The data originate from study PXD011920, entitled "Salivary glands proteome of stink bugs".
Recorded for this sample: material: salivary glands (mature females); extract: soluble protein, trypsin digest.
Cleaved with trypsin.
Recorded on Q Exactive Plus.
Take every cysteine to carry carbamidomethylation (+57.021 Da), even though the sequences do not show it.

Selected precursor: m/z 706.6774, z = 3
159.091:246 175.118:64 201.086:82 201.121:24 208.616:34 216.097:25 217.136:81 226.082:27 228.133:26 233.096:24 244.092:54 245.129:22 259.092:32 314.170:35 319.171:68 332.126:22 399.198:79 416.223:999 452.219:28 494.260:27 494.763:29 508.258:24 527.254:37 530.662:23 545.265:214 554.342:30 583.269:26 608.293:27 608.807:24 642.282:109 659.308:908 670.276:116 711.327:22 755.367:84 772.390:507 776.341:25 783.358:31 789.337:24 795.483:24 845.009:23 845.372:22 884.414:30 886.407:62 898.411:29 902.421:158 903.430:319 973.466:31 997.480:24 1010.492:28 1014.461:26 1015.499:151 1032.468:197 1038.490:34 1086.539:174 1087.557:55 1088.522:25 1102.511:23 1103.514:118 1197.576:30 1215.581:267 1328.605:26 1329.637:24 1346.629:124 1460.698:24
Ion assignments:
- imm(W), 159.091
- y1, 175.118
- int AE, 201.086
- y4++, 208.616
- int NE-CO, 216.097
- int ML-CO, 217.136
- int NE-H2O, 226.082
- int LN, 228.133
- int NE, 244.092
- int ML, 245.129
- int EE, 259.092
- int ELA, 314.170
- y3, 319.171
- int AEM, 332.126
- y4-NH3, 399.198
- y4, 416.223
- y8++, 452.219
- b8++, 508.258
- y5-H2O, 527.254
- y5, 545.265
- b10++, 608.293
- y11++, 608.807
- y6-NH3, 642.282
- y6, 659.308
- b6-H2O, 755.367
- y7, 772.390
- b7-H2O, 884.414
- y8-NH3, 886.407
- b7, 902.421
- y8, 903.430
- y9-H2O, 1014.461
- b8, 1015.499
- y9, 1032.468
- b9, 1086.539
- y10, 1103.514
- b10-H2O, 1197.576
- b10, 1215.581
- b11-H2O, 1328.605
- b11, 1346.629
Top candidate: LKDTWEELAEMLNEPGSR, 0.98
Modified residues: none
Formula: C91H144N24O32S
Monoisotopic mass: 2117.0099 Da
Backbone bonds with an ion: 10 of 17